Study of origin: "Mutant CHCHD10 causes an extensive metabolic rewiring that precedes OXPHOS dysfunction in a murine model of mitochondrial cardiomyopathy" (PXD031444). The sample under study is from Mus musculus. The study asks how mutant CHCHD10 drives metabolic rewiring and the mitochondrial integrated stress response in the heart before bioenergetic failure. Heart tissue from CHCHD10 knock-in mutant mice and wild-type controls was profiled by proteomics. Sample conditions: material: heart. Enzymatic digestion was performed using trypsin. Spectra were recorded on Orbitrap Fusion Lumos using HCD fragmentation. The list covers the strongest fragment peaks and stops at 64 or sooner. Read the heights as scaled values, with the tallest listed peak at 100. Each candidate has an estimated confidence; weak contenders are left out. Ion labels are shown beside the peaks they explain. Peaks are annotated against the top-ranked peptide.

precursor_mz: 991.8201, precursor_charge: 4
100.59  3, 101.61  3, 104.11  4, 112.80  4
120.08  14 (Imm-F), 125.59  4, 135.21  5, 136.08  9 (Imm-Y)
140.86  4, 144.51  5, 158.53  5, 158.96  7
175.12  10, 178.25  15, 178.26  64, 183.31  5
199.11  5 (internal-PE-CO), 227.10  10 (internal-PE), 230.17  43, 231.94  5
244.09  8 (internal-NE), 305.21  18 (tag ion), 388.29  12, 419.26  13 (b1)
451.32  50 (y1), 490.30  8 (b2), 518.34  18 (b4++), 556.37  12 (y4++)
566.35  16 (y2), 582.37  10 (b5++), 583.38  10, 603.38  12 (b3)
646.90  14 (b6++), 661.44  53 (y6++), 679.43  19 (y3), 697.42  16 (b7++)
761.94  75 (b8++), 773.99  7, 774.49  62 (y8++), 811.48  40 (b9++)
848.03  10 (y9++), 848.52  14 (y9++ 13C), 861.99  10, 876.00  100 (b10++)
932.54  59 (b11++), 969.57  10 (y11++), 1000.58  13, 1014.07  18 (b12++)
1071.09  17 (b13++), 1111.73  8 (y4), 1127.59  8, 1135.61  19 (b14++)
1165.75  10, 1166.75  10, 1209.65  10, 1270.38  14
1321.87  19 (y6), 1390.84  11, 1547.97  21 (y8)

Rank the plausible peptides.
  (tmtpro)-NALK(tmtpro)QETEVELYNEFPEPIK(tmtpro)LDK(tmtpro), 99%

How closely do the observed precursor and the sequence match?
Taking 991.8161 as the calculated m/z, the error equals +4.1 ppm.

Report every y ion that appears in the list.
y1, y2, y3, y4, y6, y8, y9 and y11.